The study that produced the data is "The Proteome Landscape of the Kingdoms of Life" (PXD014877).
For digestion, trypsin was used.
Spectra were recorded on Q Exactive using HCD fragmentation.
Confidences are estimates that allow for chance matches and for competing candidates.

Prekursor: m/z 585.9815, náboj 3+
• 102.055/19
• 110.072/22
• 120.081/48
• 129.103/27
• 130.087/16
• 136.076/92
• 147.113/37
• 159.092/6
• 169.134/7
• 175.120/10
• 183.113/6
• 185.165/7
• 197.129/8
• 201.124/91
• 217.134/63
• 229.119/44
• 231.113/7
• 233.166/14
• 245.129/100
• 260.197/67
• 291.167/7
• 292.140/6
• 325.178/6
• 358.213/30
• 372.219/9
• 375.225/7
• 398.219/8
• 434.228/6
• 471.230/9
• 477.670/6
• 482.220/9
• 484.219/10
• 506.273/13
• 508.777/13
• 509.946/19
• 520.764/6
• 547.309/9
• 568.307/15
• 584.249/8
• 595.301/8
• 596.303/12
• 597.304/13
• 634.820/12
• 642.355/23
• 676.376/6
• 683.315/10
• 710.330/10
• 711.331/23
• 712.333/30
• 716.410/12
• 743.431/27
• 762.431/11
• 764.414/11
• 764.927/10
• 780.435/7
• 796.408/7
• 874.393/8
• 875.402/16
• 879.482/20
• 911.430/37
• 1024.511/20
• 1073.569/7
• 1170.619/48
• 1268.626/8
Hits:
1) VEPFLPGHYEVLDLK (secure)
Elemental formula: C84H126N18O23
Matched intensity: 67%
Backbone bonds with an ion: 11 of 14
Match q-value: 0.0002
Precursor neutral mass: 1754.923 Da
Annotated peaks:
| m/z | ion |
|---|---|
| 102.06 | Imm-E |
| 110.07 | Imm-H |
| 120.08 | Imm-F |
| 129.10 | y1-H2O |
| 130.09 | y1-NH3 |
| 136.08 | Imm-Y |
| 147.11 | y1 |
| 201.12 | a2 |
| 217.13 | int PF-CO |
| 229.12 | b2 |
| 245.13 | int PF |
| 260.20 | y2 |
| 292.14 | int PGH |
| 358.21 | int PFL |
| 375.23 | y3 |
| 508.78 | y8++ |
| 509.95 | y13+++ |
| 520.76 | b9++ |
| 584.25 | int PGHYE |
| 634.82 | b11++ |
| 642.36 | y11++ |
| 683.32 | int PGHYEV |
| 764.41 | y13++ |
| 796.41 | b14-H2O++ |
| 879.48 | y7 |
| 1073.57 | y9 |
| 1170.62 | y10 |
| 1268.63 | b11 |